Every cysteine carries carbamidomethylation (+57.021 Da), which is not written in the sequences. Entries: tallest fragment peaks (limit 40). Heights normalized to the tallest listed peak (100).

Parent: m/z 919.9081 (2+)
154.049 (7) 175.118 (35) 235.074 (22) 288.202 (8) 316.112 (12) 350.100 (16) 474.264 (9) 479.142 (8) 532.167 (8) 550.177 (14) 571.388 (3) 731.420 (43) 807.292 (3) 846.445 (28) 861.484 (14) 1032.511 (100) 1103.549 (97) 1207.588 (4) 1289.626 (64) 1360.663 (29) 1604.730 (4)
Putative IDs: {"SM[Oxidation]DEAWAGEN[Deamidated]CGLLLR": "99%"}
PTMs: oxidation on M2 and deamidation on N10; Formula: C76H119N21O28S2; Calculated monoisotopic mass: 1837.7975 Da; Precursor error: +2.3 ppm; Explained intensity: 94%; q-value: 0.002; Observed mass: 1837.802 Da; Order not shown by the fragments: S1-M2, G8-E9, G12-L14
Fragment ions: 175.12 y1; 288.20 y2; 571.39 y5; 731.42 y6; 846.45 y7; 1032.51 y9; 1103.55 y10; 1289.63 y11; 1360.66 y12; 1604.73 y14; 235.07 b2; 350.10 b3; 479.14 b4; 550.18 b5; 807.29 b7; 532.17 b5-H2O; 316.11 internal DEA

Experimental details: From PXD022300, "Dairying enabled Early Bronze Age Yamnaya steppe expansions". The sample: organism: Homo sapiens; material: dental calculus (ancient). Protease for the digest: trypsin. Data were collected on Q Exactive HF.